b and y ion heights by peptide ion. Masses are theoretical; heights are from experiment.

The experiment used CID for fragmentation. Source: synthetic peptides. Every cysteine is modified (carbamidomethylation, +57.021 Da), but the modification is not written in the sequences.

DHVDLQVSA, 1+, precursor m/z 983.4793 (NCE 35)
352.162 60 b3
467.188 100 b4
580.273 180 b5
708.331 549 b6
807.400 999 b7
868.452 50 y8
894.432 320 b8

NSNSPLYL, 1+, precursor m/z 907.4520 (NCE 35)
295.165 82 y2
403.157 65 b4
500.210 16 b5
505.302 999 y4
592.334 213 y5
613.294 213 b6
706.377 115 y6
776.357 688 b7
793.409 33 y7

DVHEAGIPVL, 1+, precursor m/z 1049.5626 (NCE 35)
352.162 10 b3
481.204 40 b4
552.241 60 b5
609.263 260 b6
722.347 999 b7
819.400 10 b8
835.467 20 y8
918.468 140 b9
934.536 30 y9